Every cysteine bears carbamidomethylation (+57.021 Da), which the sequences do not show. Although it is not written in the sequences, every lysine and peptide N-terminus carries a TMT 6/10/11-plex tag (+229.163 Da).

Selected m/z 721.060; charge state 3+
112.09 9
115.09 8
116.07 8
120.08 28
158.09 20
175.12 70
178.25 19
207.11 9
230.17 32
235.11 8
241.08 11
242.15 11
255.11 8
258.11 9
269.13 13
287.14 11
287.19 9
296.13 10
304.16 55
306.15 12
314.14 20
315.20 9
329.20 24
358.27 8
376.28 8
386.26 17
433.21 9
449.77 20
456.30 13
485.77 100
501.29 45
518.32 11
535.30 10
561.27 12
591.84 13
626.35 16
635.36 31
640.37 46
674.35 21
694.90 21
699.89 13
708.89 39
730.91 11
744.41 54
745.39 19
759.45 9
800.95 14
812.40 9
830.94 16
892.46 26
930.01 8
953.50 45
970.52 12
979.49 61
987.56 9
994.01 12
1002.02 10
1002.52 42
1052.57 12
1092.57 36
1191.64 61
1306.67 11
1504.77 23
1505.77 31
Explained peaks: 175.12 (y1 +R), 304.16 (y2 +E), 433.21 (y3 +E), 561.27 (y4 +Q), 674.35 (y5 +L), 745.39 (y6 +A), 892.46 (y7 +F), 979.49 (y8 +S), 1092.57 (y9 +L), 1191.64 (y10 +V), 1306.67 (y11 +D), 1504.77 (y13 +PT), 830.94 (y14(2+) +R), 287.19 (b1 +G), 386.26 (b2 +V), 501.29 (b3 +D), 329.20 (b4(2+) +R), 970.52 (b7 +PTD), 485.77 (b7(2+)), 535.30 (b8(2+) +V), 591.84 (b9(2+) +L), 635.36 (b10(2+) +S), 708.89 (b11(2+) +F), 744.41 (b12(2+) +A), 800.95 (b13(2+) +L), 158.09 (y1-17), 287.14 (y2-17), 640.37 (b4-17), 953.50 (b7-17), 1052.57 (b8-17), 626.35 (b10-18(2+)), 699.89 (b11-18(2+)), 358.27 (a2), 207.11 (internal-SF-28), 235.11 (internal-SF), 242.15 (internal-LQ), 258.11 (internal-QE), 296.13 (internal-PTD-18), 306.15 (internal-SFA), 314.14 (internal-PTD), 112.09 (immonium R-17), 120.08 (immonium F), 230.17 (cleaved tag), 1505.77 (y13 iso1)
Match: GVDRPTDVLSFALQEER, 99%
Mods: only the fixed ones | Chemical formula: C91[13C]4H154N25[15N]O31 | Calculated monoisotopic mass: 2160.1378 Da | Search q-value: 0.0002 | Protein match: Endoribonuclease YbeY (ybeY, B8FUL3) | Location: 62-78 | Species: Desulfitobacterium hafniense | Neutral mass: 2160.158 Da | Order taken from the database: P5-T6

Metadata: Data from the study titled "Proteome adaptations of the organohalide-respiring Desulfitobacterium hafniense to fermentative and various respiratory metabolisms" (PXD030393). The sample was sourced from Desulfitobacterium hafniense DCB-2. Experimental condition: strain: DCB-2; material: cells; extract: OFF-Gel peptide fraction; fraction: 01. Enzyme used for proteolysis: trypsin. Data were collected with HCD fragmentation on Orbitrap Fusion Lumos.